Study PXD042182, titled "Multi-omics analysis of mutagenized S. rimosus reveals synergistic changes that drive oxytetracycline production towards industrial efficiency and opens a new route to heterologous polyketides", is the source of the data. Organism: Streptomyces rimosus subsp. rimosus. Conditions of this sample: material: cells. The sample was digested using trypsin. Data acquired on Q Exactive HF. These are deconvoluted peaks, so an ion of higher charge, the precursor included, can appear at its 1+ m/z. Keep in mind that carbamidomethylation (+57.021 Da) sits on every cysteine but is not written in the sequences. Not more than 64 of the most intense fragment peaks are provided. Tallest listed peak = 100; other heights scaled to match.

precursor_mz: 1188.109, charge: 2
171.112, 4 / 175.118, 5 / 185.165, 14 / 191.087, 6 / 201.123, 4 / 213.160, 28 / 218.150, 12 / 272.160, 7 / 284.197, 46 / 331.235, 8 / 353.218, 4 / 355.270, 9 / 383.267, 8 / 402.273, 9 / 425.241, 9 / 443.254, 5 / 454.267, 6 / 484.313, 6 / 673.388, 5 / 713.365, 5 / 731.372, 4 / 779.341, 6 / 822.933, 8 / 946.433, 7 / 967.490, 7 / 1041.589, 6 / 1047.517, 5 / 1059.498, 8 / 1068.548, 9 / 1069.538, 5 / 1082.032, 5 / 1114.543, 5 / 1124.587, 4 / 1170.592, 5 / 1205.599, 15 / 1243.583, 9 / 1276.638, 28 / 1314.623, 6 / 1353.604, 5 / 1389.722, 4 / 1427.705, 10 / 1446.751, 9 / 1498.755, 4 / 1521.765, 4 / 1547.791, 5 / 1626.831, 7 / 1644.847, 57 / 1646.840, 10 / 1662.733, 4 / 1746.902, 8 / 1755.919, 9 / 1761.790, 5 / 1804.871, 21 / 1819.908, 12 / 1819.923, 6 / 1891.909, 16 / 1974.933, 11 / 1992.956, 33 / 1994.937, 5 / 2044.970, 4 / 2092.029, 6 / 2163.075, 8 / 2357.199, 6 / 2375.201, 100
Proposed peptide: IVAVTSCPTGIAHTYMAAEALAK (99%)
Monoisotopic mass: 2374.2025 Da | Intensity explained: 73% | Source protein: PTS system fructose-specific EIIABC component (fruA, A0ABY3Z528)
Fragment annotation:
171.112, 4 <int. VA> / 175.118, 5 <unassigned> / 185.165, 14 <a2> / 191.087, 6 <unassigned> / 201.123, 4 <y2-NH3> / 213.160, 28 <b2> / 218.150, 12 <y2> / 272.160, 7 <int. AVT> / 284.197, 46 <b3> / 331.235, 8 <y3> / 353.218, 4 <unassigned> / 355.270, 9 <a4> / 383.267, 8 <b4> / 402.273, 9 <y4> / 425.241, 9 <unassigned> / 443.254, 5 <unassigned> / 454.267, 6 <unassigned> / 484.313, 6 <b5> / 673.388, 5 <y7> / 713.365, 5 <b7-H2O> / 731.372, 4 <b7> / 779.341, 6 <unassigned> / 822.933, 8 <y16^2> / 946.433, 7 <unassigned> / 967.490, 7 <y9> / 1041.589, 6 <unassigned> / 1047.517, 5 <unassigned> / 1059.498, 8 <unassigned> / 1068.548, 9 <y10> / 1069.538, 5 <unassigned> / 1082.032, 5 <y21^2> / 1114.543, 5 <unassigned> / 1124.587, 4 <unassigned> / 1170.592, 5 <unassigned> / 1205.599, 15 <y11> / 1243.583, 9 <unassigned> / 1276.638, 28 <y12> / 1314.623, 6 <unassigned> / 1353.604, 5 <unassigned> / 1389.722, 4 <y13> / 1427.705, 10 <unassigned> / 1446.751, 9 <y14> / 1498.755, 4 <unassigned> / 1521.765, 4 <unassigned> / 1547.791, 5 <y15> / 1626.831, 7 <y16-H2O> / 1644.847, 57 <y16> / 1646.840, 10 <unassigned> / 1662.733, 4 <unassigned> / 1746.902, 8 <unassigned> / 1755.919, 9 <unassigned> / 1761.790, 5 <unassigned> / 1804.871, 21 <y17> / 1819.908, 12 <unassigned> / 1819.923, 6 <unassigned> / 1891.909, 16 <y18> / 1974.933, 11 <y19-H2O> / 1992.956, 33 <y19> / 1994.937, 5 <unassigned> / 2044.970, 4 <b20> / 2092.029, 6 <y20> / 2163.075, 8 <y21> / 2357.199, 6 <unassigned> / 2375.201, 100 <precursor>